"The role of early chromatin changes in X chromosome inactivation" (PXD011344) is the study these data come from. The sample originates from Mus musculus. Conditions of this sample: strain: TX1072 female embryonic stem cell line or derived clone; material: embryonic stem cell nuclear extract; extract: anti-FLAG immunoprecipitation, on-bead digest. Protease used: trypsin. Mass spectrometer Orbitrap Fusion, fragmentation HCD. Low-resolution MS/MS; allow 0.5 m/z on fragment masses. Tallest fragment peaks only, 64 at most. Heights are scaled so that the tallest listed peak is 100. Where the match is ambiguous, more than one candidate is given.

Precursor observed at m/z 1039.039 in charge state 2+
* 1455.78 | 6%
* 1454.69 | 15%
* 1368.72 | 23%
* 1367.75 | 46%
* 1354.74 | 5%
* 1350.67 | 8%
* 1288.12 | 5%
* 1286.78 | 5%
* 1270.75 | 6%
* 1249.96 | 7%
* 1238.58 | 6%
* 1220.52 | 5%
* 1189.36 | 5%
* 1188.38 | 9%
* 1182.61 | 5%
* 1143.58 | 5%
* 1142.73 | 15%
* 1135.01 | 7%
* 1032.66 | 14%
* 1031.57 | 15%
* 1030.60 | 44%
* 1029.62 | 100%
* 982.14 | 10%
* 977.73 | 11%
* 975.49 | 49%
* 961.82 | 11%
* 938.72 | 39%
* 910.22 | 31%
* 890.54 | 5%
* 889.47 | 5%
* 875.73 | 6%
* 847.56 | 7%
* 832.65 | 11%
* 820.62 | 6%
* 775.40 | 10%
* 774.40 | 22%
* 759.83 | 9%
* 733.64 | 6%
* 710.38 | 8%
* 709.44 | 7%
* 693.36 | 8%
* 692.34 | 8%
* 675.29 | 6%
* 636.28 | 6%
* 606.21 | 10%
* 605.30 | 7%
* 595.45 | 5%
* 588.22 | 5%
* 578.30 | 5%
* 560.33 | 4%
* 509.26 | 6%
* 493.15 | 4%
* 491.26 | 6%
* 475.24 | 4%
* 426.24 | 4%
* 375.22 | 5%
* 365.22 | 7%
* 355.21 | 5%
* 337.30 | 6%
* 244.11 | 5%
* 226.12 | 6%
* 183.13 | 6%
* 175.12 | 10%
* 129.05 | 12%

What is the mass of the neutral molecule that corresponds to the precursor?
With 1.00728 as the proton mass, (m/z − 1.00728) × 2 = 2076.063 Da.

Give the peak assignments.
y1 +R (175.12) | y3 +TV (375.22) | y7 (774.40) | y10 +PGT (1029.62) | y11 +L (1142.73) | y12 +Q (1270.75) | y13 +P (1367.75) | y14 +S (1454.69) | y18++ (910.22) | y19++ +G (938.72) | b8 (710.38) | y13-NH3 (1350.67) | b6-NH3 (493.15) | b7-H2O (605.30) | b7-NH3 (606.21) | b8-H2O (692.34) | b8-NH3 (693.36) | b14-NH3 (1286.78) | a7 (595.45) | y7 13C (775.40) | y10 13C (1030.60) | y11 13C (1143.58) | y13 13C (1368.72) | y14 13C (1455.78)

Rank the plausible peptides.
SNGPGPISPQLPGTPSSQTVR, confident

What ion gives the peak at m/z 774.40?
m/z: 774.40 | Ion: y7 | Description: the last 7 residues (PSSQTVR), charge 1+

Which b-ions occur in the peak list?
b8.

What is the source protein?
SOSS complex subunit B2 (Nabp1, Q8BGW5), residues 163 to 183.